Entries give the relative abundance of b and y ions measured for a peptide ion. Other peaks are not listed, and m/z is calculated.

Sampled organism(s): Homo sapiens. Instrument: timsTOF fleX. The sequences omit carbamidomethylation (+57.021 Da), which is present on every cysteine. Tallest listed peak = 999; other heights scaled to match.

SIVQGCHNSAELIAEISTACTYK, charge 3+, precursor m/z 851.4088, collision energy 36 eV
  (310.176, 315) = y2
  (411.224, 304) = y3
  (527.740, 956) = b10(2+)
  (571.254, 662) = y4
  (592.262, 771) = b11(2+)
  (642.292, 326) = y5
  (648.804, 901) = b12(2+)
  (705.346, 510) = b13(2+)
  (740.864, 315) = b14(2+)
  (743.339, 554) = y6
  (782.361, 228) = b7
  (805.386, 999) = b15(2+)
  (830.371, 782) = y7
  (943.455, 293) = y8
  (983.436, 206) = b9
  (1054.474, 98) = b10
  (1072.498, 500) = y9
  (1143.535, 673) = y10
  (1176.552, 565) = y21(2+)
  (1183.516, 98) = b11
  (1296.600, 478) = b12
  (1369.703, 98) = y12
  (1409.684, 456) = b13

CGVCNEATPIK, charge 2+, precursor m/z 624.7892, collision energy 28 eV
  (317.128, 677) = b3
  (357.250, 744) = y3
  (477.158, 599) = b4
  (529.334, 677) = y5
  (591.201, 155) = b5
  (658.377, 733) = y6
  (720.244, 133) = b6
  (772.420, 999) = y7
  (791.281, 144) = b7
  (892.329, 577) = b8
  (932.451, 488) = y8
  (1031.519, 266) = y9
  (1088.541, 377) = y10
  (1102.466, 577) = b10

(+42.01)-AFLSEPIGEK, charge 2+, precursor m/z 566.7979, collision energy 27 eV
  (374.207, 170) = b3
  (461.239, 173) = b4
  (687.335, 139) = b6
  (759.388, 164) = y7
  (872.472, 999) = y8
  (986.483, 209) = b9

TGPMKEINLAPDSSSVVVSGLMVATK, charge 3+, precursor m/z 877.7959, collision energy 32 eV
  (418.266, 819) = y4
  (492.763, 733) = b9(2+)
  (528.281, 924) = b10(2+)
  (549.307, 510) = y5
  (719.412, 595) = y7
  (764.869, 999) = b15(2+)
  (788.916, 978) = y16(2+)
  (806.444, 510) = y8
  (863.938, 744) = b17(2+)
  (905.512, 361) = y9
  (913.472, 712) = b18(2+)
  (937.998, 298) = y19(2+)
  (956.988, 755) = b19(2+)
  (1004.581, 659) = y10
  (1055.555, 96) = b10

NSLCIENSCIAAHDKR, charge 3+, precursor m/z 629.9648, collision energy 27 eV
  (303.214, 398) = y2
  (315.166, 479) = b3
  (475.197, 632) = b4
  (529.264, 744) = y9(2+)
  (555.300, 785) = y4
  (586.285, 979) = y10(2+)
  (588.281, 245) = b5
  (626.337, 734) = y5
  (650.807, 938) = y11(2+)
  (697.374, 285) = y6
  (707.349, 866) = y12(2+)
  (787.364, 999) = y13(2+)
  (810.458, 336) = y7
  (843.906, 958) = y14(2+)
  (887.422, 265) = y15(2+)
  (970.489, 235) = y8
  (1057.521, 489) = y9
  (1171.564, 306) = y10
  (1300.606, 449) = y11

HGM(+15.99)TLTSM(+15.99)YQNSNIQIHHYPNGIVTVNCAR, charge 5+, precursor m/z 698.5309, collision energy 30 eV
  (520.230, 807) = y4
  (556.255, 563) = b5
  (619.298, 999) = y5
  (657.302, 461) = b6
  (720.346, 461) = y6
  (819.402, 602) = y14(2+)
  (819.414, 884) = y7
  (939.973, 717) = y16(2+)

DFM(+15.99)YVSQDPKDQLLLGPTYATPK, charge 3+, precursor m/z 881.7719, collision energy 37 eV
  (345.213, 596) = y3
  (410.138, 749) = b3
  (416.250, 282) = y4
  (474.263, 741) = y9(2+)
  (530.805, 443) = y10(2+)
  (573.201, 886) = b4
  (579.314, 500) = y5
  (672.270, 830) = b5
  (735.814, 580) = b12(2+)
  (759.302, 556) = b6
  (777.414, 741) = y7
  (792.356, 483) = b13(2+)
  (821.464, 983) = y15(2+)
  (834.436, 999) = y8
  (848.898, 725) = b14(2+)
  (878.978, 612) = y16(2+)
  (887.360, 524) = b7
  (905.440, 765) = b15(2+)
  (933.951, 660) = b16(2+)
  (943.007, 314) = y17(2+)
  (947.520, 919) = y9
  (986.523, 411) = y18(2+)
  (1002.387, 491) = b8
  (1033.001, 282) = b18(2+)
  (1036.057, 806) = y19(2+)
  (1060.604, 395) = y10
  (1117.589, 532) = y20(2+)
  (1173.688, 282) = y11
  (1191.106, 427) = y21(2+)
  (1301.746, 72) = y12